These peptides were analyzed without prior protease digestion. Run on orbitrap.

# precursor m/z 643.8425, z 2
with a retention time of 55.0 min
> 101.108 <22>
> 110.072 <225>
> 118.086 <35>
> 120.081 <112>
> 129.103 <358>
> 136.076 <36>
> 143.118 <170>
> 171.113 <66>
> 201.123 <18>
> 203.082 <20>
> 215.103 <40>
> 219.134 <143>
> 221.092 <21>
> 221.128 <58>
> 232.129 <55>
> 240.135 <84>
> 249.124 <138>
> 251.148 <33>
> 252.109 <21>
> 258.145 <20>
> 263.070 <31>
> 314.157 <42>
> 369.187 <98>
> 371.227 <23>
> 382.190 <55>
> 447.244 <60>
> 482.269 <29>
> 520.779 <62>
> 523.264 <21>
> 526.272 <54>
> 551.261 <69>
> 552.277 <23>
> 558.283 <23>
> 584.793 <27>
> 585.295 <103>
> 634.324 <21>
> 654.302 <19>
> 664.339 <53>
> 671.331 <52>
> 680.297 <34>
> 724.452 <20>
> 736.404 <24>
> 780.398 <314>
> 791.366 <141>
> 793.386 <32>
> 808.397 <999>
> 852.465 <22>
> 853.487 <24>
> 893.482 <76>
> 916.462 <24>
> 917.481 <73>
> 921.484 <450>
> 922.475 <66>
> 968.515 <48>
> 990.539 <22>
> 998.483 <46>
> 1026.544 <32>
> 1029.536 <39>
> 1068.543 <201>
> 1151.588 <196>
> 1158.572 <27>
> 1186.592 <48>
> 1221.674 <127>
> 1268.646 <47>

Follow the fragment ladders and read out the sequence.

Precursor record: m/z 643.8425 | charge 2+ | neutral mass 1285.670 Da.

Reading the y ions from the C-terminus, with water plus a proton (19.018) as the start:
y1 118.086: +99.068 = V
y2 219.134: +101.048 = T
y? 916.462: +697.328 = a gap, not read here
y? 1029.536: +113.074 = L/I
y? 1158.572: +129.036 = E
From the last y ion up to MH+: 128.11 = K

b ladder as read from the N-terminus, with a proton (1.007) as the base:
b2 258.145: +257.138 = a gap, perhaps E + K, or R + T
b3 371.227: +113.082 = L/I
b? 671.331: +300.104 = a gap, perhaps H + Y, or N + W
b? 808.397: +137.066 = H
b? 921.484: +113.087 = L/I
b? 1068.543: +147.059 = F
Whole peptide (MH+, less water) minus the last b ion: 200.12 = a gap, perhaps L/I + S, or T + V

These steps get as far as KEL(300.104 Da)HLFTV, leaving the gaps open. Mass does not tell L from I, so L stands for either.

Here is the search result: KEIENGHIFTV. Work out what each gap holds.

ENG accounts for the 300.104 gap (calc. 300.107).
The peptide's calculated mass is 1285.667 Da.

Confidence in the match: very strong
Identified fragments:
* 118.086 = y(1)
* 219.134 = y(2)
* 916.462 = y(8)
* 1029.536 = y(9)
* 1158.572 = y(10)
* 258.145 = b(2)
* 371.227 = b(3)
* 671.331 = b(6)
* 808.397 = b(7)
* 921.484 = b(8)
* 1068.543 = b(9)
* 585.295 = b(10)++
* 201.123 = y(2)-H2O
* 240.135 = b(2)-H2O
* 482.269 = b(4)-H2O
* 654.302 = b(6)-NH3
* 791.366 = b(7)-NH3
* 526.272 = b(9)-NH3++
* 1151.588 = b(10)-H2O
* 101.108 = a(1)
* 780.398 = a(7)
* 893.482 = a(8)
* 221.128 = internal-FT-CO
* 249.124 = internal-FT
* 251.148 = internal-HI
* 110.072 = imm. H
* 120.081 = imm. F